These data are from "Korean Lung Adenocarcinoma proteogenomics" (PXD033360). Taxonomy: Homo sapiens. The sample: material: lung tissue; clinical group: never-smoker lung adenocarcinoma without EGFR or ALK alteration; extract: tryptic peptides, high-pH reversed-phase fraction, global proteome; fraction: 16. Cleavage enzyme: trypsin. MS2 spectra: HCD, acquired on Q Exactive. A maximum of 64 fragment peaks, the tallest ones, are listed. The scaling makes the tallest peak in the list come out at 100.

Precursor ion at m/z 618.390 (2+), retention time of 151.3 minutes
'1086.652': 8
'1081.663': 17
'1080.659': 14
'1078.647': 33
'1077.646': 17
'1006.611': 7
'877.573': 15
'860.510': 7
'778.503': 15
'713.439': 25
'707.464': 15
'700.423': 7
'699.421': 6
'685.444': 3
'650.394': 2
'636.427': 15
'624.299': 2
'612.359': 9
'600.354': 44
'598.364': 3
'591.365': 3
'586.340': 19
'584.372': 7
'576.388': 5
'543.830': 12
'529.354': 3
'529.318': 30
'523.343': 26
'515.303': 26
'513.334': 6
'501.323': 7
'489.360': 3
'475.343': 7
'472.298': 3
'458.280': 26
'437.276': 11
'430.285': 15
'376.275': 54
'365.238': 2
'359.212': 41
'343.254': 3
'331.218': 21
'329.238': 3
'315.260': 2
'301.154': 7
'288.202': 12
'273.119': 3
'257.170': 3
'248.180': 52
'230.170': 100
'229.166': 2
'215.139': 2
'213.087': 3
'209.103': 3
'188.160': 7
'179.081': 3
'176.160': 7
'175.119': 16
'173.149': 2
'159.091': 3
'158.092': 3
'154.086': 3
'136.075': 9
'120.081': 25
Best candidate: [+229.1629]-EVAALFK[+229.1629] (prob. 99%)
Mods: a TMT 6/10/11-plex tag on the N-terminus and a TMT 6/10/11-plex tag on K7
Elemental formula: C53[13C]8H100N10[15N]2O14
Calculated mass: 1234.7691 Da
Backbone bonds with an ion: 6 of 6
Source protein: Arf-GAP with SH3 domain, ANK repeat and PH domain-containing protein 3 (ASAP3, Q8TDY4)
Protein positions: 108-114
Measured neutral mass: 1234.765 Da
Order not shown by the fragments: none
Peak identities:
120.081  imm. F
230.170  intact tag
331.218  a_1
359.212  b_1
376.275  y_1
430.285  a_2
458.280  b_2
501.323  a_3
523.343  y_2
529.318  b_3
600.354  b_4
636.427  y_3
685.444  a_5
707.464  y_4
713.439  b_5
778.503  y_5
860.510  b_6
877.573  y_6